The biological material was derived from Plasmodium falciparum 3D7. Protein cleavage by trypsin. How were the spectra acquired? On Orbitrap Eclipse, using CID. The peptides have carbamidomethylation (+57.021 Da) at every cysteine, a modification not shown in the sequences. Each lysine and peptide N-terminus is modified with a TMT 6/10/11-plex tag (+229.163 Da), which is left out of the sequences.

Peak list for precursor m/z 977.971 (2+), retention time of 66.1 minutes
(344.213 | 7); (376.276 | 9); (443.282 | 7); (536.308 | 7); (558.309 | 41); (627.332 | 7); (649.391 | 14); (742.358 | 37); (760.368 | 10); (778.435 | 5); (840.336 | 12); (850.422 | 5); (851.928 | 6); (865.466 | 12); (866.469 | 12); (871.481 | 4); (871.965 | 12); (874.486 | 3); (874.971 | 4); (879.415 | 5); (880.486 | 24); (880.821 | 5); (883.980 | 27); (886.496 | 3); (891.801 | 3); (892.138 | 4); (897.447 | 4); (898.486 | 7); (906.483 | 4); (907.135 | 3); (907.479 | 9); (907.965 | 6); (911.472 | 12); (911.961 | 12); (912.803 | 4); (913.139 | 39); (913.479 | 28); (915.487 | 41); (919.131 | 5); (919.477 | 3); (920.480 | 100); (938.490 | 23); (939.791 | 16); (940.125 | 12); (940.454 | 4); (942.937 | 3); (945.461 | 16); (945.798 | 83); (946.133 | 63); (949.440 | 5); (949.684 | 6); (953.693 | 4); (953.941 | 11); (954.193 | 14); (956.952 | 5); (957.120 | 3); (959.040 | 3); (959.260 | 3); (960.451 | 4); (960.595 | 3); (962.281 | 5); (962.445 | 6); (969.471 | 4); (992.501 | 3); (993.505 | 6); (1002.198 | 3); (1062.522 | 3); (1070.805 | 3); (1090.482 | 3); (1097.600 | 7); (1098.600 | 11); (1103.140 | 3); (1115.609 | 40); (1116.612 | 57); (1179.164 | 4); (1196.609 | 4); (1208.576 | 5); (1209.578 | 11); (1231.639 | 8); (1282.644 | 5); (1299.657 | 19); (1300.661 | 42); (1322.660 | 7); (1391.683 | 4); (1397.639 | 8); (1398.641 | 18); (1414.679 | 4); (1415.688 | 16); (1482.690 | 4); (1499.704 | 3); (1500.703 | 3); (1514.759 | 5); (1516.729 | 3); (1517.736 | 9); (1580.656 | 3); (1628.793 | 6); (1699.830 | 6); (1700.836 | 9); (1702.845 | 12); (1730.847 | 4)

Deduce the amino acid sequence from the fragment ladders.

For precursor m/z 977.971 and charge 2+: neutral mass 1953.927 Da.

y series, reading in from the C-terminus, initial value water plus a proton (19.018):
y1 376.276: +357.258 = K(+229.16)
y2 536.308: +160.032 = C(+57.02)
y3 649.391: +113.083 = L/I
y4 778.435: +129.044 = E
y5 865.466: +87.031 = S
y7 1115.609: +250.143 = a gap that could be H + L/I
y ion 1397.639: +282.030 = an unassigned stretch
From the last y ion to the intact peptide (MH+): 557.30 = an unassigned stretch

Beginning at a proton (1.007), read the b ions from the N-terminus:
b1 344.213: +343.206 = N with the terminal +229.16
b2 443.282: +99.069 = V
b3 558.309: +115.027 = D
b ion 840.336: +282.027 = an unassigned stretch
b ion 1090.482: +250.146 = a gap that could be H + L/I

So far the sequence reads NVD<282.027><250.146>SELCK, with masses in place of the unread parts. Each L may be isoleucine.

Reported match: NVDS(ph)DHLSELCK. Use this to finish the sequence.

282.027: S(ph)D, 282.025 by calculation
250.146: HL, 250.143 by calculation
Calculated mass 1953.927 Da; observed 1953.927 Da.

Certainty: confident, 99%
Explained peaks: {"b1": 344.213, "y1": 376.276, "b2": 443.282, "y2": 536.308, "b3": 558.309, "b4-H3PO4": 627.332, "y3": 649.391, "b5-H3PO4": 742.358, "y4": 778.435, "b5": 840.336, "y5": 865.466, "y5+i": 866.469, "b6-H3PO4": 879.415, "b7-H3PO4": 992.501, "b7": 1090.482, "y7-H2O": 1097.600, "y7": 1115.609, "b9-H3PO4": 1208.576, "y9-H3PO4": 1299.657, "y9": 1397.639, "y10-H3PO4": 1414.679}